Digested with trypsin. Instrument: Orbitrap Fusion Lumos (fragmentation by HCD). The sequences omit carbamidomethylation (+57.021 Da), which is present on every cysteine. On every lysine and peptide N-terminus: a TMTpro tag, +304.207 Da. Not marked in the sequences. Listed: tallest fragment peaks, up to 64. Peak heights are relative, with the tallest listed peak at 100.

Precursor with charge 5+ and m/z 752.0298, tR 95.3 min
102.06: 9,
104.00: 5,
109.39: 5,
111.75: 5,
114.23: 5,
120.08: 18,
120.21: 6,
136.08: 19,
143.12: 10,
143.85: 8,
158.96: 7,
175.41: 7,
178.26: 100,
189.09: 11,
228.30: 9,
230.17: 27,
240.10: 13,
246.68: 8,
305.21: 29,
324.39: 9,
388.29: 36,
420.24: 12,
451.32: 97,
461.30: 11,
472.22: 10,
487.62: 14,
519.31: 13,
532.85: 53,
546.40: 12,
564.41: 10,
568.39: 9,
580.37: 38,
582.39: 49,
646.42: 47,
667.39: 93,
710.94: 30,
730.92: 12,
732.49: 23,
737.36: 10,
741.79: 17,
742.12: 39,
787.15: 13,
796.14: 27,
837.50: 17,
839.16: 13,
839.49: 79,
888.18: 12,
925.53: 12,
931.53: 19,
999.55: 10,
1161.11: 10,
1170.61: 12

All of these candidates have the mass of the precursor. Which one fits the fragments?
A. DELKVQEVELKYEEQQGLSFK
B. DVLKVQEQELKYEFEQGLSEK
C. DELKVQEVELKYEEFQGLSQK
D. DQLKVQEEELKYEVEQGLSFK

B fits best. The b and y ions that match come to 4 for A, 15 for B, 5 for C and 2 for D.

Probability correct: 99%
Labelled peaks: y1 = 451.32, y2 = 580.37, y3 = 667.39, y5 = 837.50, b1 = 420.24, b2 = 519.31, b4^2+ = 532.85, b5^2+ = 582.39, b6^2+ = 646.42, b7^2+ = 710.94, b9^2+ = 839.49, b11^3+ = 741.79, b12^3+ = 796.14, b13^3+ = 839.16, b14^3+ = 888.18, internal LK = 546.40, immonium E = 102.06, immonium F = 120.08, immonium Y = 136.08, cleaved tag = 305.21, b11^3+ iso1 = 742.12